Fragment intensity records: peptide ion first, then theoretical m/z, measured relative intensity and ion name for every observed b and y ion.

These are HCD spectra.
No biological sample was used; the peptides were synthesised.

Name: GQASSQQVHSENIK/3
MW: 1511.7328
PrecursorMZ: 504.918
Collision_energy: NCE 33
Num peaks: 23
147.113 32 y1
186.087 91 b2
257.124 18 b3
260.197 8 y2
344.156 8 b4
364.190 5 y6^2+
374.240 11 y3
413.725 4 y7^2+
431.188 5 b5
477.754 6 y8^2+
503.282 5 y4
505.736 6 b10^2+
541.783 11 y9^2+
570.257 4 b11^2+
585.299 47 y10^2+
590.314 36 y5
628.815 87 y11^2+
664.334 100 y12^2+
727.373 62 y6
728.363 21 y13^2+
826.442 25 y7
954.500 18 y8
1169.591 4 y10

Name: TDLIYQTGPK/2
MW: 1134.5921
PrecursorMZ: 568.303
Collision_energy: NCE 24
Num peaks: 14
147.113 5 y1
217.082 35 b2
244.166 4 y2
301.187 6 y3
330.166 58 b3
402.235 7 y4
443.250 11 b4
460.266 10 y8^2+
530.293 13 y5
606.313 2 b5
693.357 100 y6
806.441 45 y7
919.525 30 y8
1034.552 4 y9

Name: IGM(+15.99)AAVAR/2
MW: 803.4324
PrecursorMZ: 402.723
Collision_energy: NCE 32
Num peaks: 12
171.113 26 b2
175.119 46 y1
246.156 18 y2
317.671 7 y6^2+
318.148 9 b3
345.224 23 y3
346.181 2 y7^2+
389.185 2 b4
416.262 48 y4
487.299 100 y5
634.334 15 y6
691.356 66 y7

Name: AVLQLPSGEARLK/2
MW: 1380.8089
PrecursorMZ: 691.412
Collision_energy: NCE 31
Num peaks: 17
147.113 4 y1
171.113 10 b2
260.197 1 y2
284.197 11 b3
412.255 15 b4
429.246 5 y8^2+
485.788 4 y9^2+
487.335 3 y4
525.340 7 b5
549.817 3 y10^2+
606.359 7 y11^2+
760.431 3 y7
766.446 2 b8
857.484 100 y8
970.568 19 y9
1098.627 7 y10
1211.711 3 y11

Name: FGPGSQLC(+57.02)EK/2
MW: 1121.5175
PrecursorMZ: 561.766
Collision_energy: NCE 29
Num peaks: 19
147.113 3 y1
205.097 5 b2
276.155 2 y2
302.150 1 b3
359.171 1 b4
411.195 1 y7^2+
436.186 5 y3
446.203 1 b5
459.721 100 y8^2+
488.232 20 y9^2+
549.270 5 y4
574.262 1 b6
677.329 3 y5
687.346 1 b7
764.361 8 y6
821.382 17 y7
847.377 1 b8
918.435 10 y8
975.456 8 y9

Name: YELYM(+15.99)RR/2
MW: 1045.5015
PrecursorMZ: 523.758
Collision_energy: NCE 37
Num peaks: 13
175.119 57 y1
293.113 100 b2
321.163 2 y4^2+
331.220 6 y2
377.705 19 y5^2+
406.197 20 b3
442.226 3 y6^2+
478.255 12 y3
569.261 2 b4
641.319 3 y4
754.403 4 y5
872.397 1 b6
883.445 2 y6

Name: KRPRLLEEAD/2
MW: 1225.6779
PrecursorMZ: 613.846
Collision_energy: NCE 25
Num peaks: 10
134.045 23 y1
205.082 16 y2
285.203 43 b2
382.766 7 b6^2+
447.288 40 b7^2+
511.809 71 b8^2+
547.327 100 b9^2+
549.799 36 y9^2+
689.335 8 y6
942.489 64 y8

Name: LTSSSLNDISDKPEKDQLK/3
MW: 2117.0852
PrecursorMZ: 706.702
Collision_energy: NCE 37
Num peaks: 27
147.113 24 y1
215.139 67 b2
260.197 19 y2
388.255 17 y3
429.240 6 y7^2+
476.235 3 b5
493.287 9 y8^2+
503.282 24 y4
594.317 11 y10^2+
631.377 18 y5
650.859 19 y11^2+
708.372 14 y12^2+
760.420 7 y6
765.394 24 y13^2+
818.389 5 b8
821.936 14 y14^2+
857.473 100 y7
865.452 19 y15^2+
908.968 10 y16^2+
952.484 19 y17^2+
985.568 34 y8
1003.008 8 y18^2+
1100.595 12 y9
1187.627 45 y10
1300.711 14 y11
1415.738 11 y12
1529.781 11 y13

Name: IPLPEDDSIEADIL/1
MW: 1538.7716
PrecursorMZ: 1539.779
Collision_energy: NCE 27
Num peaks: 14
211.144 3 b2
324.228 2 b3
550.324 10 b5
665.350 17 b6
780.377 21 b7
867.409 17 b8
980.494 34 b9
1109.536 45 b10
1180.573 34 b11
1216.558 57 y11
1295.600 100 b12
1329.642 8 y12
1408.684 79 b13
1426.695 17 y13

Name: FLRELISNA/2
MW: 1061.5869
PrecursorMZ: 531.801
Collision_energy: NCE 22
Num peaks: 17
204.098 28 y2
261.160 4 b2
291.130 45 y3
330.197 2 b5^2+
386.739 7 b6^2+
404.214 8 y4
417.261 4 b3
430.255 4 b7^2+
487.277 28 b8^2+
546.303 2 b4
646.341 1 y6
659.388 24 b5
772.472 100 b6
802.442 9 y7
859.504 45 b7
915.526 2 y8
973.547 6 b8